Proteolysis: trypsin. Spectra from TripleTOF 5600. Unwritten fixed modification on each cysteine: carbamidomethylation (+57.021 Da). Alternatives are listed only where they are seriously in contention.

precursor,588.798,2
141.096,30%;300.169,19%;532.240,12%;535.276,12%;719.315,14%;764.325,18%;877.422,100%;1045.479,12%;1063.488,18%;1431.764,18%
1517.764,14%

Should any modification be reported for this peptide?
Modifications to report: none.

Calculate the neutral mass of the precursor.
(m/z − 1.00728) × 2 = 1175.581 Da.

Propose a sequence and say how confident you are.
1) IWLDNLSCR, probability 99%

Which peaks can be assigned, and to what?
y7 (877.42), b2 (300.17), y8 (1063.49), y6 (764.33), y8-H2O (1045.48), y8(2+) (532.24), y4 (535.28)

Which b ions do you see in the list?
b2.